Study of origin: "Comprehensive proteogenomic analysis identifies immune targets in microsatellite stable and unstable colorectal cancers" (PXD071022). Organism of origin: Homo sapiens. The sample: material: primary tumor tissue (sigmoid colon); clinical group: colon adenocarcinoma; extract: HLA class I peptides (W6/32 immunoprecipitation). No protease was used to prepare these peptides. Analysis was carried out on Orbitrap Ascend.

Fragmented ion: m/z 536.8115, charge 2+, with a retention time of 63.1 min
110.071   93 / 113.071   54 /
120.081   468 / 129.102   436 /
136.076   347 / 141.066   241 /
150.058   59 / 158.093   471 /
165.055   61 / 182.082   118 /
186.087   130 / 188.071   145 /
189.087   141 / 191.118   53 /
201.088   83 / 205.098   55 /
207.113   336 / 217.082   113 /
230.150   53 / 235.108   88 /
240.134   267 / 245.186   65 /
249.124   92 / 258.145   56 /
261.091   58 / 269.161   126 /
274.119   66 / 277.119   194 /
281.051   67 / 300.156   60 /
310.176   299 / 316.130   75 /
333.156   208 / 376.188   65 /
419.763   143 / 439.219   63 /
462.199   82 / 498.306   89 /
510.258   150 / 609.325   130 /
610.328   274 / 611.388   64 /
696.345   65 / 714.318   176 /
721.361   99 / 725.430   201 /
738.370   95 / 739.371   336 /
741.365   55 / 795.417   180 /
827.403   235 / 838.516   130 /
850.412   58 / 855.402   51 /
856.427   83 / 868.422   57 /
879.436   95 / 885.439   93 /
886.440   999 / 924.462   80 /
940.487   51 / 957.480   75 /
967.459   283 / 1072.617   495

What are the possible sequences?
  AYLNITKHL (near certain)

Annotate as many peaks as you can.
imm H at 110.071, imm Y at 136.076, a2 at 207.113, b2 at 235.108, y2 at 269.161, y7++ at 419.763, y4 at 498.306, y5 at 611.388, y6 at 725.430, y7 at 838.516, prec at 1072.617
Probably co-isolated: NAFEVAEKY [z=2] - y1 at 182.082, b2 at 186.087, y2 at 310.176, b3 at 333.156, y3 at 439.219, b4 at 462.199, y4 at 510.258, y5 at 609.325, y6 at 738.370, y7 at 885.439